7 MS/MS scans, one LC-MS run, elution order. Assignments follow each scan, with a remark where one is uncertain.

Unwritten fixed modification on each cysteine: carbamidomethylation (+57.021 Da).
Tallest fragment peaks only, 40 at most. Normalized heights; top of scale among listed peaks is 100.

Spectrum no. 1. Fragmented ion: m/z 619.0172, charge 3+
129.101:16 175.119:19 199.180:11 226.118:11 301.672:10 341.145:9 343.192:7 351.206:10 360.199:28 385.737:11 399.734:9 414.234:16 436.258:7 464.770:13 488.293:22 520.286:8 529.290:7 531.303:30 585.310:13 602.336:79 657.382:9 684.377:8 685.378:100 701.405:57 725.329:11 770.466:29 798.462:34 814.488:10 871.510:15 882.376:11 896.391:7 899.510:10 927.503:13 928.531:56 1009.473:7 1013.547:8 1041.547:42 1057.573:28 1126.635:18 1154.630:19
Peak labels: [(175.119, "y1"), (360.199, "y3"), (488.293, "y4"), (602.336, "y5"), (301.672, "y5²⁺"), (701.405, "y6"), (351.206, "y6²⁺"), (814.488, "y7"), (871.510, "y8"), (436.258, "y8²⁺"), (928.531, "y9"), (464.770, "y9²⁺"), (1057.573, "y10"), (529.290, "y10²⁺"), (531.303, "b5"), (685.378, "b7"), (343.192, "b7²⁺"), (798.462, "b8"), (399.734, "b8²⁺"), (927.503, "b9"), (1041.547, "b11"), (1154.630, "b12"), (684.377, "b14²⁺"), (585.310, "y5-NH3"), (520.286, "y10-H2O²⁺"), (657.382, "a7"), (770.466, "a8"), (899.510, "a9"), (1013.547, "a11"), (1126.635, "a12")]
Rank 1: VRAFGPGLEGGLVNKANR, probability 0.99
Monoisotopic mass: 1854.0224 Da | From protein: Filamin-C (FLNC, Q14315) | Neutral mass: 1854.030 Da

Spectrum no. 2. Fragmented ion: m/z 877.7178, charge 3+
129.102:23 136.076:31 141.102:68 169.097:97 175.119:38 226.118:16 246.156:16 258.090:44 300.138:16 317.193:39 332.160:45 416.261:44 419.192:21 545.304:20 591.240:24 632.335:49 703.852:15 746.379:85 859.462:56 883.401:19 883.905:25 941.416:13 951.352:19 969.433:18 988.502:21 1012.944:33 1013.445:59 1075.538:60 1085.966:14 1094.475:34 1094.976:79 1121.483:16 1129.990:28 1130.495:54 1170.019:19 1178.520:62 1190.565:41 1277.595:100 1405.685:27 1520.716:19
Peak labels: [(175.119, "y1"), (246.156, "y2"), (317.193, "y3"), (416.261, "y4"), (545.304, "y5"), (632.335, "y6"), (746.379, "y7"), (859.462, "y8"), (988.502, "y9"), (1075.538, "y10"), (1190.565, "y11"), (1277.595, "y12"), (1405.685, "y13"), (1520.716, "y14"), (883.401, "y16²⁺"), (969.433, "y18²⁺"), (1012.944, "y19²⁺"), (1094.475, "y20²⁺"), (1129.990, "y21²⁺"), (1178.520, "y22²⁺"), (1085.966, "y20-NH3²⁺"), (1121.483, "y21-NH3²⁺"), (258.090, "b3-H2O"), (141.102, "internal-PA-CO"), (169.097, "internal-PA"), (300.138, "internal-MPA"), (332.160, "internal-PAY"), (419.192, "internal-PAYS"), (591.240, "internal-PAYSGN(+0.98)"), (136.076, "Imm-Y"), (883.905, "y16²⁺ 13C"), (1013.445, "y19²⁺ 13C"), (1094.976, "y20²⁺ 13C"), (1130.495, "y21²⁺ 13C")]
Rank 1: GSMPAYSGN(+0.98)NMDKSDSELNSEVAAR, probability 0.80; else GSMPAYSGNN(+0.98)MDKSDSELNSEVAAR, probability 0.15
The site of the modification is ambiguous.
From protein: Plasma membrane ascorbate-dependent reductase CYBRD1 (CYBRD1, Q53TN4) | Neutral mass: 2630.132 Da

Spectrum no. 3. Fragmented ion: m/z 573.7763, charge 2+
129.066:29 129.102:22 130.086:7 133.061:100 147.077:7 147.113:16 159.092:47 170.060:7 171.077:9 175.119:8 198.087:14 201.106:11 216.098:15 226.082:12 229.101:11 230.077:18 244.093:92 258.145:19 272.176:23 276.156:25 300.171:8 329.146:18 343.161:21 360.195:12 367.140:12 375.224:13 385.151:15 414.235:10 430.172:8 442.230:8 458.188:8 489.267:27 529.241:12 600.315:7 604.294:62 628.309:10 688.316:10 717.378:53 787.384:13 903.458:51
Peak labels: [(147.113, "y1"), (276.156, "y2"), (375.224, "y3"), (489.267, "y4"), (604.294, "y5"), (717.378, "y6"), (903.458, "y7"), (244.093, "b2"), (430.172, "b3"), (129.102, "y1-H2O"), (130.086, "y1-NH3"), (258.145, "y2-H2O"), (226.082, "b2-H2O"), (216.098, "a2"), (230.077, "internal-DN"), (272.176, "internal-WI-CO"), (300.171, "internal-WI"), (329.146, "internal-DNV"), (343.161, "internal-IDN"), (442.230, "internal-IDNV"), (458.188, "internal-DNVE"), (529.241, "internal-WIDN"), (159.092, "Imm-W")]
Rank 1: N(+0.98)QWIDNVEK, probability 0.80; else NQ(+0.98)WIDNVEK, probability 0.20
The site of the modification is ambiguous.
From protein: Vinculin (VCL, P18206) | Neutral mass: 1145.538 Da

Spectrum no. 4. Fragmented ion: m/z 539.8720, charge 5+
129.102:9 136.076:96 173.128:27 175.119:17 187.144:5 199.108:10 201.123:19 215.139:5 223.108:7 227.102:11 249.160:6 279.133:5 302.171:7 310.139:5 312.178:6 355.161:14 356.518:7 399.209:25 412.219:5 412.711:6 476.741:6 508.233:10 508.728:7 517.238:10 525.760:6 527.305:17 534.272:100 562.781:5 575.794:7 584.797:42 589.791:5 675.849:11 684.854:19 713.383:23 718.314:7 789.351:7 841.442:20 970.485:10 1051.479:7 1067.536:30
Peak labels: [(175.119, "y1"), (312.178, "y2"), (399.209, "y3"), (527.305, "y4"), (713.383, "y5"), (841.442, "y6"), (970.485, "y7"), (1067.536, "y8"), (534.272, "y8²⁺"), (356.518, "y8³⁺"), (584.797, "y9²⁺"), (684.854, "y11²⁺"), (1051.479, "b10"), (412.219, "y6-H2O²⁺"), (412.711, "y6-NH3²⁺"), (476.741, "y7-H2O²⁺"), (525.760, "y8-NH3²⁺"), (575.794, "y9-H2O²⁺"), (675.849, "y11-H2O²⁺"), (718.314, "b6-NH3"), (789.351, "b7-NH3"), (517.238, "b10-H2O²⁺"), (173.128, "internal-LS-CO"), (187.144, "internal-LT-CO"), (199.108, "internal-TP"), (201.123, "internal-LS"), (215.139, "internal-LT"), (227.102, "internal-PE"), (302.171, "internal-SLT"), (355.161, "internal-PEQ"), (136.076, "Imm-Y")]
Rank 1: QSNNKYAASSYLSLTPEQWKSHR, probability 0.99
Monoisotopic mass: 2694.3150 Da | Neutral mass: 2694.324 Da

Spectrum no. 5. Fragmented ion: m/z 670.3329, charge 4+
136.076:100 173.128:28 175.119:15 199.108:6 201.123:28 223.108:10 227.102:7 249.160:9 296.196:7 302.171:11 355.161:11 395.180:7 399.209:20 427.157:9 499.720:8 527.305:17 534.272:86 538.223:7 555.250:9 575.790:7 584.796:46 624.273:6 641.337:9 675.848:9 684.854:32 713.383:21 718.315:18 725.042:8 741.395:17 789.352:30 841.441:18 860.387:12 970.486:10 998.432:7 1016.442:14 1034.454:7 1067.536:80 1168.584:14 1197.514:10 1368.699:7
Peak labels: [(175.119, "y1"), (399.209, "y3"), (527.305, "y4"), (713.383, "y5"), (841.441, "y6"), (970.486, "y7"), (1067.536, "y8"), (534.272, "y8²⁺"), (1168.584, "y9"), (584.796, "y9²⁺"), (641.337, "y10²⁺"), (1368.699, "y11"), (684.854, "y11²⁺"), (741.395, "y12²⁺"), (427.157, "b4"), (555.250, "b5"), (718.315, "b6"), (789.352, "b7"), (395.180, "b7²⁺"), (860.387, "b8"), (1034.454, "b10"), (1197.514, "b11"), (575.790, "y9-H2O²⁺"), (675.848, "y11-H2O²⁺"), (538.223, "b5-NH3"), (1016.442, "b10-H2O"), (173.128, "internal-LS-CO"), (199.108, "internal-TP"), (201.123, "internal-LS"), (227.102, "internal-PE"), (302.171, "internal-SLT"), (355.161, "internal-PEQ"), (136.076, "Imm-Y")]
Rank 1: (-17.03)-QSNNKYAASSYLSLTPEQWKSHR, probability 0.99
Monoisotopic mass: 2677.2885 Da | Neutral mass: 2677.302 Da

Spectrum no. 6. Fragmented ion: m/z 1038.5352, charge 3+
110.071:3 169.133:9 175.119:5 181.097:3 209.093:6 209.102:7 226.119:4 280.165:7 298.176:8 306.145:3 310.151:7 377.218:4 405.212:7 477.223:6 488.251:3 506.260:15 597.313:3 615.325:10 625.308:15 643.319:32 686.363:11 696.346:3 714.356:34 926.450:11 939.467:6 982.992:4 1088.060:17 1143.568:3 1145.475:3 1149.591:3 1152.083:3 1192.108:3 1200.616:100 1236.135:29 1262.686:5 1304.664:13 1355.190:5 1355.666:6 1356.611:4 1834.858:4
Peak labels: [(175.119, "y1"), (477.223, "y4"), (1145.475, "y10"), (926.450, "y17²⁺"), (982.992, "y18²⁺"), (1088.060, "y20²⁺"), (1152.083, "y21²⁺"), (1200.616, "y22²⁺"), (1236.135, "y23²⁺"), (1304.664, "y24²⁺"), (1355.190, "y25²⁺"), (209.093, "b2"), (306.145, "b3"), (405.212, "b4"), (506.260, "b5"), (643.319, "b6"), (714.356, "b7"), (939.467, "b9"), (1262.686, "b12"), (1834.858, "y17-NH3"), (1143.568, "y21-NH3²⁺"), (1192.108, "y22-NH3²⁺"), (488.251, "b5-H2O"), (625.308, "b6-H2O"), (696.346, "b7-H2O"), (181.097, "a2"), (377.218, "a4"), (615.325, "a6"), (686.363, "a7"), (209.102, "internal-HA"), (226.119, "internal-PQ"), (280.165, "internal-PVT-H2O"), (298.176, "internal-PVT"), (310.151, "internal-THA"), (110.071, "Imm-H")]
Rank 1: (-17.03)-QPPVTHAPQPLLPGSVRPLPCGPQEAACR, probability 0.90
Monoisotopic mass: 3112.5699 Da | From protein: Basement membrane-specific heparan sulfate proteoglycan core protein (HSPG2, P98160) | Neutral mass: 3112.584 Da

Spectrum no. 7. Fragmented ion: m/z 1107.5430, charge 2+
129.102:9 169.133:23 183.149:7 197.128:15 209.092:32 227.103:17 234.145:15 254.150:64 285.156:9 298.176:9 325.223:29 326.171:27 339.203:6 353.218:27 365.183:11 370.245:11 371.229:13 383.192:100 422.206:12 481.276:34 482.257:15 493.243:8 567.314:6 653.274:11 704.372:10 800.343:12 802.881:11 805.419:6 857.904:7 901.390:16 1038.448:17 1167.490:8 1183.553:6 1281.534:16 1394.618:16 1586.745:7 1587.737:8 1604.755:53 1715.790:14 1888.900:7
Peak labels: [(234.145, "y2"), (365.183, "y3"), (422.206, "y4"), (493.243, "y5"), (653.274, "y6"), (800.343, "y7"), (901.390, "y8"), (1038.448, "y9"), (1167.490, "y10"), (1281.534, "y11"), (1394.618, "y12"), (1604.755, "y14"), (802.881, "y14²⁺"), (1888.900, "y17"), (227.103, "b2"), (326.171, "b3"), (383.192, "b4"), (482.257, "b5"), (129.102, "y1-H2O"), (1586.745, "y14-H2O"), (1587.737, "y14-NH3"), (1715.790, "y15-NH3"), (857.904, "y15-H2O²⁺"), (209.092, "b2-H2O"), (298.176, "a3"), (169.133, "internal-PV-CO"), (197.128, "internal-PV"), (254.150, "internal-PVG"), (285.156, "internal-GVQ"), (339.203, "internal-QPI"), (353.218, "internal-PVGV"), (481.276, "internal-PVGVQ"), (567.314, "internal-PILNE"), (704.372, "internal-PILNEH")]
Rank 1: (+42.01)-SPVGVQPILNEHTFCAGMSK, probability 0.99
Monoisotopic mass: 2213.0609 Da | From protein: Haptoglobin (HP, P00738) | Neutral mass: 2213.071 Da

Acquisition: The sample was sourced from Homo sapiens. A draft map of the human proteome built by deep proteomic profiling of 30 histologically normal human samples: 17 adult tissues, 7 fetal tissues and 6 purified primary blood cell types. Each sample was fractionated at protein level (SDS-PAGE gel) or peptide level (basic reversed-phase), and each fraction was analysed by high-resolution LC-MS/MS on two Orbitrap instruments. Sample conditions: clinical group: histologically normal; time: adult; material: gallbladder; extract: basic reversed-phase peptide fractionation; method: basic reversed-phase fractionation, LTQ Orbitrap Elite; fraction: 18. Digestion protease: trypsin. The experiment used HCD for fragmentation.